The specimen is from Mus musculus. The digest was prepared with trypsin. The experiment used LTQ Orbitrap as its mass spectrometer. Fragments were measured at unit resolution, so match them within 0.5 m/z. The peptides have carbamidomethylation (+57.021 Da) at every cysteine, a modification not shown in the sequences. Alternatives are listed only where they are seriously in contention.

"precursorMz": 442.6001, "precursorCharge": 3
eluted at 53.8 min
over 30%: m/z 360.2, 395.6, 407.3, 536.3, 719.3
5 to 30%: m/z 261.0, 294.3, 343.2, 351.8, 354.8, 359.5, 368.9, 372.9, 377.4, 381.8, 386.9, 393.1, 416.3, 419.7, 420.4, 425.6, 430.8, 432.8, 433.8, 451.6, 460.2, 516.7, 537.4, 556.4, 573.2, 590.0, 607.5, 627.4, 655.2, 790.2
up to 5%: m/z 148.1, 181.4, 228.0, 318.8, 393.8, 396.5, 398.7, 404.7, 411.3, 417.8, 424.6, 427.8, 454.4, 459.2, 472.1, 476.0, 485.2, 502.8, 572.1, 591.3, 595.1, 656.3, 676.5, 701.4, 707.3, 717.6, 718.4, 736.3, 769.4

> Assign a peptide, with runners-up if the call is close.
K[Label:13C(6)]LEVNEAELLR[Label:13C(6)] 0.99

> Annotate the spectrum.
y2+ 294.3, b6++ 360.2, y6++ 368.9, b7-H2O++ 386.9, b7++ 395.6, y3+ 407.3, y7++ 425.6, b8++ 460.2, b9++ 516.7, y4+ 536.3, y4+ 13C 537.4, b10++ 573.2, y5+ 607.5, b6+ 719.3, y6+ 736.3

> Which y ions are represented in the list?
y2, y3, y4, y5, y6 and y7.